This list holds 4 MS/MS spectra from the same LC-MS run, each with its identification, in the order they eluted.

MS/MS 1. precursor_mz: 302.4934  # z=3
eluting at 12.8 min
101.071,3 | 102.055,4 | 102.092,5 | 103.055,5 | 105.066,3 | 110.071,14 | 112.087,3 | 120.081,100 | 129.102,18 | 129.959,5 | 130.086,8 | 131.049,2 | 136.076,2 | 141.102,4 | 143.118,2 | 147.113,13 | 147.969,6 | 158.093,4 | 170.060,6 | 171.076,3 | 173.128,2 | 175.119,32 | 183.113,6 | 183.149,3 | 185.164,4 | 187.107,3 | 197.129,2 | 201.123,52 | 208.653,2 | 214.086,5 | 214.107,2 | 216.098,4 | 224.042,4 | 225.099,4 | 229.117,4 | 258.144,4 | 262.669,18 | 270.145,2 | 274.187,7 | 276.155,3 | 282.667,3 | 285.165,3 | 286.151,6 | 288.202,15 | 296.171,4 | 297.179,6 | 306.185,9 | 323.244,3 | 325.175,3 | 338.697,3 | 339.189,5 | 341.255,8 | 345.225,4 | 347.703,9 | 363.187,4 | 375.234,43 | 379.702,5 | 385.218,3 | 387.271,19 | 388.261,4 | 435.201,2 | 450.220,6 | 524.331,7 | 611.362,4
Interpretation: FM(ox)SHVIR
Match confidence: firm
Other possibilities: none close
From protein: Leucine-rich repeat-containing protein 37B (LRRC37B, Q96QE4)
Protein's organism: Homo sapiens
Order taken from the database: none
Assigned peaks:
110.071,immonium H
112.087,immonium R-NH3
120.081,immonium F
158.093,y1-NH3
175.119,y1
225.099,int(SH)
262.669,y4²⁺
288.202,y2
297.179,y5-H2O²⁺
306.185,y5²⁺
347.703,y6-CH4SO²⁺
379.702,y6²⁺
387.271,y3
524.331,y4
611.362,y5

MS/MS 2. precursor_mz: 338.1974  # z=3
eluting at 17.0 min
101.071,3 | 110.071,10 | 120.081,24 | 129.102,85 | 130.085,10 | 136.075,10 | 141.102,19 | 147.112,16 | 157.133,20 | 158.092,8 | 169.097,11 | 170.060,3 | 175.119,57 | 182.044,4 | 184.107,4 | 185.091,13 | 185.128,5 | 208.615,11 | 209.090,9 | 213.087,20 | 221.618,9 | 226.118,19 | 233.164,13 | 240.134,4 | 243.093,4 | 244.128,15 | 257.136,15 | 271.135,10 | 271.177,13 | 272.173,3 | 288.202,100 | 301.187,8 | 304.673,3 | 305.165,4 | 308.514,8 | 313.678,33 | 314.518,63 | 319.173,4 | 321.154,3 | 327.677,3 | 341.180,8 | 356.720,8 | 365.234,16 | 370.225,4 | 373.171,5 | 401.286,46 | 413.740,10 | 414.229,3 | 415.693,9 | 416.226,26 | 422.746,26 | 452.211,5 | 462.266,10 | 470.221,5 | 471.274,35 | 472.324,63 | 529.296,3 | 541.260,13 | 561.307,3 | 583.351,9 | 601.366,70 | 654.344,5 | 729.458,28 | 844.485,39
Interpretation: APDKEAILR
Match confidence: firm
Other possibilities: none close
From protein: Ubiquitin-associated domain-containing protein 1 (UBAC1, Q9BSL1)
Protein's organism: Homo sapiens
Order taken from the database: none
Assigned peaks:
141.102,a2
157.133,int(AI-CO)
158.092,y1-NH3
169.097,b2
175.119,y1
185.091,int(PD-CO)
185.128,int(AI)
213.087,int(PD)
244.128,int(DK)
271.135,b5²⁺
271.177,y2-NH3
288.202,y2
301.187,y5²⁺
314.518,y8³⁺
341.180,int(PDK)
356.720,y6-NH3²⁺
365.234,y6²⁺
373.171,int(DKE)
401.286,y3
413.740,y7-H2O²⁺
414.229,y7-NH3²⁺
422.746,y7²⁺
462.266,y8-H2O²⁺
470.221,int(PDKE)
471.274,y8²⁺
472.324,y4
541.260,b5
583.351,y5-H2O
601.366,y5
654.344,int(PDKEAI)
729.458,y6
844.485,y7

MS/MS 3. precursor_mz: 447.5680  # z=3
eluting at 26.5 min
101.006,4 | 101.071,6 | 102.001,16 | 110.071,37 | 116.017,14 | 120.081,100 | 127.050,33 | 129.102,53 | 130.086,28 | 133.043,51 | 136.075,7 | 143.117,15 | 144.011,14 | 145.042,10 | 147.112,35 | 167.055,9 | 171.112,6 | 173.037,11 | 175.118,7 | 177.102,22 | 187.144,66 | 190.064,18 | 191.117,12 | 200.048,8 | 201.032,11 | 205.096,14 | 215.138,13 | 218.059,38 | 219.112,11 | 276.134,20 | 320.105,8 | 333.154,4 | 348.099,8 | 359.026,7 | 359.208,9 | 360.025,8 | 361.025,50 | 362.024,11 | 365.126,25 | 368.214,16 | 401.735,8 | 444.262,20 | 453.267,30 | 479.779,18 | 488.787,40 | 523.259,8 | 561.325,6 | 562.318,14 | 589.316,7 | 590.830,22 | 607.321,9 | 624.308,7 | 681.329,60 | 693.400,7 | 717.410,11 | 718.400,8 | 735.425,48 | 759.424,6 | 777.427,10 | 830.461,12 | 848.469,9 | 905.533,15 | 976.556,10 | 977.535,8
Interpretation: C(cam)GFAGLPRPTHK
Match confidence: firm
Other possibilities: none close
From protein: Actin-like protein 7A (ACTL7A, Q9Y615)
Protein's organism: Homo sapiens
Order taken from the database: G5-L6, P7-H11
Assigned peaks:
110.071,immonium H
120.081,immonium F
129.102,y1-H2O
130.086,y1-NH3
133.043,a1
143.117,int(GL-CO)
147.112,y1
171.112,int(GL)
177.102,int(GF-CO)
190.064,a2
191.117,int(FA-CO)
200.048,b2-H2O
205.096,int(GF)
218.059,b2
219.112,int(FA)
276.134,int(GFA)
333.154,int(GFAG)
359.208,y6-H2O²⁺
365.126,b3
368.214,y6²⁺
444.262,y8-H2O²⁺
453.267,y8²⁺
479.779,y9-H2O²⁺
488.787,y9²⁺
562.318,y10²⁺
589.316,int(PRPTH)
590.830,y11²⁺
717.410,y6-H2O
718.400,y6-NH3
735.425,y6
905.533,y8
976.556,y9

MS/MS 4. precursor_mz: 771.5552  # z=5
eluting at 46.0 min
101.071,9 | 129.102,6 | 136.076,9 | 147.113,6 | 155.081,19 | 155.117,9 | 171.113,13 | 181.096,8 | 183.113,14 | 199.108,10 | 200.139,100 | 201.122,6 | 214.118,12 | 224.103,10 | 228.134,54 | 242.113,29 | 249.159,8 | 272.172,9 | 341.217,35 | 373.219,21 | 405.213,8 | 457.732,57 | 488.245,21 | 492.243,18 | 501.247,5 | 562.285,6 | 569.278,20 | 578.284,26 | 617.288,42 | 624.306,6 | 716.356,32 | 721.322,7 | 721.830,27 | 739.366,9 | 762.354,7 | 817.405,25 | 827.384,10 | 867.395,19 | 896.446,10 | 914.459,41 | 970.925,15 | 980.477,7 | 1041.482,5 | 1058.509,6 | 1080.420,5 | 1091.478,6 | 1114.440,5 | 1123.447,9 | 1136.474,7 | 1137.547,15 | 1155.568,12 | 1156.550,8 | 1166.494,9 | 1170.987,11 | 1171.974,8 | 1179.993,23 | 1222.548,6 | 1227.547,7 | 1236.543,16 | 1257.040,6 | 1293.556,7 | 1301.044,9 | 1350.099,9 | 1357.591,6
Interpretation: NLLSDSEPSGEEKEHEERTESDSLPGSPTVEDTPR
Match confidence: good
Other possibilities: none close
From protein: Protein FAM170A (FAM170A, A1A519)
Protein's organism: Homo sapiens
Order taken from the database: N1-L2, S4-S23, P34-R35
Assigned peaks:
155.081,int(PG)
171.113,int(PT-CO)
181.096,int(PT-H2O)
183.113,int(LS-H2O)
199.108,int(PT)
200.139,a2
201.122,int(LS)
224.103,int(PSG-H2O)
228.134,b2
242.113,int(PSG)
272.172,y2
341.217,b3
373.219,y3
457.732,y8²⁺
488.245,y4
492.243,y9-H2O²⁺
501.247,y9²⁺
569.278,y11-H2O²⁺
578.284,y11²⁺
617.288,y5
716.356,y6
817.405,y7
896.446,y8-H2O
914.459,y8
1041.482,y10-NH3
1058.509,y10
1137.547,y11-H2O
1155.568,y11
1293.556,b23²⁺
1350.099,b24²⁺

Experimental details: Species of origin: Homo sapiens. Part of the Human Proteome Project chromosome-centric effort to find missing proteins in ejaculated human spermatozoa. Sperm proteins were fractionated and analysed by shotgun LC-MS/MS, with candidate missing proteins validated by targeted LC-SRM and antibody-based methods. Conditions of this sample: material: ejaculated spermatozoa. Protease for the digest: trypsin. Fragmentation by HCD.